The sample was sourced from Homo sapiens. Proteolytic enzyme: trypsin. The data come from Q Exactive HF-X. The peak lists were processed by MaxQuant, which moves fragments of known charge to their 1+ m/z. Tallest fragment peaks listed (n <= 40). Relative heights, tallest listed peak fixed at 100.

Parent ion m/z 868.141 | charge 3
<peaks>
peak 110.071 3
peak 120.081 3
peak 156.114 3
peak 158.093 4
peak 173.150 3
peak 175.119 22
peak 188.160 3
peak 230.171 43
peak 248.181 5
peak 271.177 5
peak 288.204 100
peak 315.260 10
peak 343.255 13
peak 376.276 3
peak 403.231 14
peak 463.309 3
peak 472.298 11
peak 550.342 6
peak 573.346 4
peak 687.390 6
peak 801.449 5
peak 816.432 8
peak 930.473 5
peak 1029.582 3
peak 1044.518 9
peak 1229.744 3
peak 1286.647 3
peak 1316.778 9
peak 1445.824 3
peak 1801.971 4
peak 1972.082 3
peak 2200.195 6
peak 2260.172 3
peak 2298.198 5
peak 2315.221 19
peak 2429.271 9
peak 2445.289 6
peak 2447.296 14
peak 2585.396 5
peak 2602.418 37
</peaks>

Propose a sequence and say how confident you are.
[TMT6plex]-IETNENNLESAK[TMT6plex]GLLDDLR
How sure: secure
Alternative assignments: n/a

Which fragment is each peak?
ion	m/z
y1-NH3	158.093
y1	175.119
cleaved tag	230.171
y2-NH3	271.177
y2	288.204
a1	315.260
b1	343.255
y3	403.231
b2	472.298
b3	573.346
b4	687.390
y7	801.449
b5	816.432
b6	930.473
b7	1044.518
y9	1229.744
b9	1286.647
y10	1316.778
y11	1445.824
b12	1801.971
b14	1972.082
b16	2200.195
y18	2260.172
b17-NH3	2298.198
b17	2315.221
precursor	2602.418

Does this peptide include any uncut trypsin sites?
n = 1; after K12.

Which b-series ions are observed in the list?
b1, b2, b3, b4, b5, b6, b7, b9, b12, b14, b16 and b17.

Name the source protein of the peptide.
Cytoskeleton-associated protein 4 (CKAP4, Q07065), residues 567 to 585.

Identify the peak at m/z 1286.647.
What appears at m/z 1286.647 is b9, namely the first 9 residues (IETNENNLE), charge 1+.